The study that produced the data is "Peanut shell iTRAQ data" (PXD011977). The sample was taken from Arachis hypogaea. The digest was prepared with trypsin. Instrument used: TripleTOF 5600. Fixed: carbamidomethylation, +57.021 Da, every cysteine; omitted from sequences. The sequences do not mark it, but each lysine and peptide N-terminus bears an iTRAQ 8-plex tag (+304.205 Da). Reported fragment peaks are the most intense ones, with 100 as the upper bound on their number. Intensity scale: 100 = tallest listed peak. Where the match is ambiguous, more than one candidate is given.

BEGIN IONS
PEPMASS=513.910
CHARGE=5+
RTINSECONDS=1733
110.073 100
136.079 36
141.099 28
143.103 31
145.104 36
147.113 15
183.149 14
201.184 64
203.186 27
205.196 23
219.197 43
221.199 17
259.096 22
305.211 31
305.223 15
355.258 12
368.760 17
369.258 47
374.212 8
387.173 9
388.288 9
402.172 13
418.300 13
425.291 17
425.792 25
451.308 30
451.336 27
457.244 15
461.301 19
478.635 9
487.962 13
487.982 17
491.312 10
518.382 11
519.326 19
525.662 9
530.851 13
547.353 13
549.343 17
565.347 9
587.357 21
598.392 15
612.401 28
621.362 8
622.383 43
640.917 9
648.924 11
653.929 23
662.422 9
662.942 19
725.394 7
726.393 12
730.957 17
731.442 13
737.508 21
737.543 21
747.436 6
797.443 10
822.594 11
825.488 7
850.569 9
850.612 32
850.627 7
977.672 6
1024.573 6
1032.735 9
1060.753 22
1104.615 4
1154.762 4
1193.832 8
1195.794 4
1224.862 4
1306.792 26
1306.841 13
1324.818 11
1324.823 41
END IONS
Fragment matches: 451.308 y(1) +K; 565.347 y(2) +N; 622.383 y(3) +G; 621.362 y(9)++; 737.508 b(1) +K; 369.258 b(1)++; 850.612 b(2) +I; 425.792 b(2)++; 1060.753 b(4) +PL; 612.401 b(5)++ +Y; 1324.823 b(6) +T; 731.442 b(7)++ +H; 487.982 b(7)+++; 525.662 b(8)+++ +I; 549.343 b(9)+++ +A; 587.357 b(10)+++ +N; 1306.841 b(6)-H2O; 653.929 b(6)-H2O++; 822.594 a(2); 1032.735 a(4); 402.172 int(YTH); 725.394 int(PLYTHI); 110.073 H immonium; 305.211 tag ion
Interpretation: KIPLYTHIANLAGNK
Estimated probability: 99%
Cleavages seen: 12 of 14